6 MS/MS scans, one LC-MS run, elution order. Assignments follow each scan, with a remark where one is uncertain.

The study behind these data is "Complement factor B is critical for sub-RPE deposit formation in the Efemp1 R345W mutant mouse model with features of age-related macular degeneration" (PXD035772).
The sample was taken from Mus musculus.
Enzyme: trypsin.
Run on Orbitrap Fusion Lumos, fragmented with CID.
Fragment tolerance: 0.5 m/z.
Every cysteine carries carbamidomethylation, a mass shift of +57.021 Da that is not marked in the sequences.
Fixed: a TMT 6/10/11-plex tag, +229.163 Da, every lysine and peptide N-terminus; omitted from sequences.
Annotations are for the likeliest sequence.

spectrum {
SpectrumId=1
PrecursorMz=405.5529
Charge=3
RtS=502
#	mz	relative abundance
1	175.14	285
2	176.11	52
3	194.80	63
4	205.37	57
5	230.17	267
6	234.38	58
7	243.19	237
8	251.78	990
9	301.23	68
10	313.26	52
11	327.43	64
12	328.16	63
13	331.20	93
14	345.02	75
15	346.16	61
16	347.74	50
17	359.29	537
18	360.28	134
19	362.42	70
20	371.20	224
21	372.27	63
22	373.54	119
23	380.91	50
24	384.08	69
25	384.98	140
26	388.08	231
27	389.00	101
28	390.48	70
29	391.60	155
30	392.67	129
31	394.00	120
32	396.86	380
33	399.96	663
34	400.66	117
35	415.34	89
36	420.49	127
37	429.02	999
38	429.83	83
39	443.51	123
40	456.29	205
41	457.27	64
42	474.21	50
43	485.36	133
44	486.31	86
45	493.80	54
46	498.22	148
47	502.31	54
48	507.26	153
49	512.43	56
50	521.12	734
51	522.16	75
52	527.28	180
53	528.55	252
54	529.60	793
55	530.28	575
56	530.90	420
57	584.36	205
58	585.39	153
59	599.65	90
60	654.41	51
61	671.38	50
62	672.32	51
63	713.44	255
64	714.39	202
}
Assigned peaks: y1 = 175.14 | y4^2 = 251.78 | y2-H2O = 313.26 | y2 = 331.20 | b1 = 359.29 | b1 isotope = 360.28 | y3-NH3 or y7-H2O^2 = 371.20 | parent-H2O^3 = 399.96 | y8^2 = 429.02 | b2 = 456.29 | b2 isotope = 457.27 | y4 = 502.31 | b8^2 = 521.12 | b3 = 527.28 | b4 = 584.36 | y6-NH3 = 671.38 | b5 = 713.44
Candidates:
1. EPAGENGRR (0.95)

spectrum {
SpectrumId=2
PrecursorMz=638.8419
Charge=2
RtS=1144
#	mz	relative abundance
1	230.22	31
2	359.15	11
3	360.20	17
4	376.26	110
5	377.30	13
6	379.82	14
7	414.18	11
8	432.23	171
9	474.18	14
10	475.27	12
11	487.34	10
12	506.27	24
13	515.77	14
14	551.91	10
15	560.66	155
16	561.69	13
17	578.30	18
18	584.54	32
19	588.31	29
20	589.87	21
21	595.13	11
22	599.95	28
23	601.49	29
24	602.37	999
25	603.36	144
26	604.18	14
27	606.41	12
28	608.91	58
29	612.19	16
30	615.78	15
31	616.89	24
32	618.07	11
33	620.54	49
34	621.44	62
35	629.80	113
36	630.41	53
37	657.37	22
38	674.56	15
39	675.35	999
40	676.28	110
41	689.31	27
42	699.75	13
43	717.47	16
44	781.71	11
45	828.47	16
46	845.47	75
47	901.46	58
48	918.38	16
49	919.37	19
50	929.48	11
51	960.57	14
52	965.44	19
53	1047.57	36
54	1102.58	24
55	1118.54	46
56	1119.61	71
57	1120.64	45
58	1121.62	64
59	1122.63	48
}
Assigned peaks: y1 = 376.26 | y1 isotope = 377.30 | b2 = 432.23 | y3 = 602.37 | y3 isotope = 603.36 | parent-H2O^2 = 629.80 | b4-H2O = 657.37 | b4 = 675.35 | b4 isotope = 676.28 | y5 = 845.47 | b6 = 901.46
Candidates:
1. SDQDPEK (0.90)

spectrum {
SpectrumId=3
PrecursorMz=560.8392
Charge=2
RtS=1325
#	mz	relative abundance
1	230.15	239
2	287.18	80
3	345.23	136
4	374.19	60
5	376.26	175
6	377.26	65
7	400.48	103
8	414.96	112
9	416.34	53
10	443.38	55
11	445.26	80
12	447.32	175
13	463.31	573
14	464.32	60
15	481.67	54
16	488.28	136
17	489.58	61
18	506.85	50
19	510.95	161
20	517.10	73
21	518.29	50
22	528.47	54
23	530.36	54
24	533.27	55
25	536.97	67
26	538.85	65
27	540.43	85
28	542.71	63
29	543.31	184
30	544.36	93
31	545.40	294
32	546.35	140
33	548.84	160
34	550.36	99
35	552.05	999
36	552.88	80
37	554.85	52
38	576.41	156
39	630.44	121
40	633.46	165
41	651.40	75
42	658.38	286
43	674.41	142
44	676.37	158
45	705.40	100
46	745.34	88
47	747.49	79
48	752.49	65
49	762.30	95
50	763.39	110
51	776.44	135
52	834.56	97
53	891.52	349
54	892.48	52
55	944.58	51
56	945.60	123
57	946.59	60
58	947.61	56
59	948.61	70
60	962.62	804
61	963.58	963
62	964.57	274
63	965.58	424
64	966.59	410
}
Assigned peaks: b1 = 287.18 | y1 = 376.26 | y1 isotope = 377.26 | b3 = 445.26 | y2 = 463.31 | y2 isotope = 464.32 | parent-H2O^2 = 552.05 | b5 = 658.38 | y4 = 676.37 | b6 = 745.34 | y6 = 834.56
Candidates:
1. GGTVNSK (0.50)
2. other (0.50)

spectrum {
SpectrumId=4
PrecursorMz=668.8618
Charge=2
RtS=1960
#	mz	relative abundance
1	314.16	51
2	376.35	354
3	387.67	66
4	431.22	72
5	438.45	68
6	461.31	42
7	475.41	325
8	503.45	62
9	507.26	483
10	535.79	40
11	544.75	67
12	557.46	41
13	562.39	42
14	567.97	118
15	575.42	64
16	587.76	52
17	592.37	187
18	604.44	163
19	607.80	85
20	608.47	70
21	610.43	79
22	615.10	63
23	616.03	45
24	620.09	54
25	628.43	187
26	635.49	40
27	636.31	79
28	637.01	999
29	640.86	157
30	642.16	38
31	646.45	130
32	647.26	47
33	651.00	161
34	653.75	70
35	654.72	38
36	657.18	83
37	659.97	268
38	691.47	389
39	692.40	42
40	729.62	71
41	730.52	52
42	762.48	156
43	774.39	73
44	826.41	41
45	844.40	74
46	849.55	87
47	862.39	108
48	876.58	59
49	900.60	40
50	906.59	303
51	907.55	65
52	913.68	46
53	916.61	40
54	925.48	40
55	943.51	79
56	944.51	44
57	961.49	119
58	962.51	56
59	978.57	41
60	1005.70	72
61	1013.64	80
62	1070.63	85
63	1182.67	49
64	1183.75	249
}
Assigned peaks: y1 = 376.35 | y2 = 475.41 | y3 = 604.44 | parent-H2O^2 = 659.97 | b5-H2O = 844.40 | y5 = 849.55 | b5 = 862.39 | b6-H2O = 943.51 | b6 = 961.49 | b6 isotope = 962.51 | y6 = 978.57
Candidates:
1. EEMNEVK (0.70)
2. other (0.30)

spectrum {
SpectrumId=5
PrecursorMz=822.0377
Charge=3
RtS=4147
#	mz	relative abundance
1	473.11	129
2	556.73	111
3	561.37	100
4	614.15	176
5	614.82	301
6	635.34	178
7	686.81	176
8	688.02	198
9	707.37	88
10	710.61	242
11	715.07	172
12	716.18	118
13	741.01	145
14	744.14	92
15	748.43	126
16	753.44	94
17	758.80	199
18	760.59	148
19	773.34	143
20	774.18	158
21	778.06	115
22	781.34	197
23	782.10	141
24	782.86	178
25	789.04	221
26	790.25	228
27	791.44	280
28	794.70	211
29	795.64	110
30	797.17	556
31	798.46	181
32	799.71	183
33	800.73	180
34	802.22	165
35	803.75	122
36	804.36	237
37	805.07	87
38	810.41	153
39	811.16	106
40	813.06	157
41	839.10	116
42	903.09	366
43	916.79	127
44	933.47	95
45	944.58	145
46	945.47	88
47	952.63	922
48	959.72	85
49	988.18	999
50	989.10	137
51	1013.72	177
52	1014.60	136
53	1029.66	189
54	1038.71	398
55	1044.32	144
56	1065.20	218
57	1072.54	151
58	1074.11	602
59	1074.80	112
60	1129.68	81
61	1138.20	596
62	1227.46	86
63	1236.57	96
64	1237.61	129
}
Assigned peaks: b7^2 = 556.73 | y6 = 561.37 | b9^2 = 688.02 | b4 = 753.44 | b11^2 = 773.34 | b19^3 = 797.17 | b12^2 = 839.10 | b13^2 = 903.09 | b14^2 = 952.63 | b15^2 = 988.18 | b16^2 = 1038.71 | b17^2 = 1074.11 | b18^2 = 1138.20 | b8 = 1227.46 | y12 = 1237.61
Candidates:
1. RTHEEDDDFGNMQVATAQNG (0.99)

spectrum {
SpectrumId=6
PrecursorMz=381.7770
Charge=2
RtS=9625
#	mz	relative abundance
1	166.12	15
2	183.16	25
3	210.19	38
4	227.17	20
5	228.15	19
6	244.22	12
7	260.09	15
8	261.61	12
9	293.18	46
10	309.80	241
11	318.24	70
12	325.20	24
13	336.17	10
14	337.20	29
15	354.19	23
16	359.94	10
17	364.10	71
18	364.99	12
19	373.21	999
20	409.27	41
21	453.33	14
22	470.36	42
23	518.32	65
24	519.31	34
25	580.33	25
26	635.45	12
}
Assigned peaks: none
Candidates: no reliable match